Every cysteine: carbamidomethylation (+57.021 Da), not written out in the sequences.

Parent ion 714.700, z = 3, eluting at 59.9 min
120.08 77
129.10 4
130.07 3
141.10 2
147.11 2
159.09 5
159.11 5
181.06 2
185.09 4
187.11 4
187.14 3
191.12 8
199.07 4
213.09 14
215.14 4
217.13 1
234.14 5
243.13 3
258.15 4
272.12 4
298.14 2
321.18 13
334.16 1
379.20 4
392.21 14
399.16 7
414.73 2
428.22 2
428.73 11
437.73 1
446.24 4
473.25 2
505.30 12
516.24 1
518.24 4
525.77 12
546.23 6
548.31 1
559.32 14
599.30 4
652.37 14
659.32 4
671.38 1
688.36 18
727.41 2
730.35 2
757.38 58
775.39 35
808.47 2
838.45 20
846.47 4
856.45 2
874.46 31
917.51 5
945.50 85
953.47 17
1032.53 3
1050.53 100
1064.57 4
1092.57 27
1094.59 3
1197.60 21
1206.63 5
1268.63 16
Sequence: RTSTLESVAFPDWFIASSK
ID confidence: almost certain, 99%
PTMs: none | Chemical formula: C98H148N24O30 | Share of listed intensity explained: 93% | Bonds covered: 15 of 18 | Protein match: Interleukin-36 gamma (IL36G, Q9NZH8) | Organism: Homo sapiens | Order taken from the database: R1-T4
Peak identities:
120.08  F immonium
129.10  y1-18
147.11  y1
159.09  W immonium
159.11  SV-28 internal
185.09  PD-28 internal
187.11  SV internal
187.14  TL-28 internal
213.09  PD internal
215.14  TL internal
234.14  y2
243.13  LE internal
258.15  SVA internal
321.18  y3
334.16  WF internal
379.20  b7-18^2
392.21  y4
399.16  PDW internal
428.22  b4-18
428.73  b8-18^2
437.73  b8^2
446.24  b4
473.25  b9^2
505.30  y5
525.77  y9^2
546.23  FPDW internal
559.32  b5
599.30  y10^2
652.37  y6
659.32  PDWFI internal
688.36  b6
730.35  PDWFIA internal
757.38  b7-18
775.39  b7
838.45  y7
846.47  a8
856.45  b8-18
874.46  b8
917.51  a9
945.50  b9
953.47  y8
1050.53  y9
1092.57  b10
1197.60  y10
1268.63  y11

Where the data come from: The sample was taken from Homo sapiens. Ions fragmented via HCD.